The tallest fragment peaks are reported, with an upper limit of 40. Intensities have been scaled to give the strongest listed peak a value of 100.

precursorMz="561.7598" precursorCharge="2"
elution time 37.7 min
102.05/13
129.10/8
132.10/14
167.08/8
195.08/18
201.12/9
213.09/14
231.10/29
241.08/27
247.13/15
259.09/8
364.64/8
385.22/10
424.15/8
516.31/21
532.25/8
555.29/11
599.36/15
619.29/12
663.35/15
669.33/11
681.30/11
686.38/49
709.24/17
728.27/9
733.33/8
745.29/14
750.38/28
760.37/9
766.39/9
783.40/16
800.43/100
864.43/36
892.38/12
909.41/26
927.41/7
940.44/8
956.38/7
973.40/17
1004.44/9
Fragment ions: [(132.10, "y1"), (231.10, "a2"), (241.08, "b2-H2O"), (247.13, "y2"), (259.09, "b2"), (385.22, "int RLD"), (516.31, "y4"), (532.25, "int M(+15.99)RLD"), (599.36, "y5-CH4SO"), (663.35, "y5"), (686.38, "y6-CH4SO"), (745.29, "b6-H2O"), (750.38, "y6"), (800.43, "y7-CH4SO"), (864.43, "y7"), (927.41, "b8-CH4SO"), (973.40, "b8-H2O")]
Sequence: EENSM(+15.99)RLDL (prob. 99%)
Precursor error: +2.5 ppm | Share of listed intensity explained: 61% | Bonds covered: 6 of 8 | Protein match: Leucine-rich repeat protein SHOC-2 (SHOC2, Q9UQ13) | Position in protein: 99-107 | Protein's organism: Homo sapiens | Neutral mass: 1121.505 Da

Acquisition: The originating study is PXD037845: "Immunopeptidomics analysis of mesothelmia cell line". In terms of species, the sample is from Homo sapiens. Prep note: protease digestion skipped. What were the spectra measured on? Orbitrap Fusion.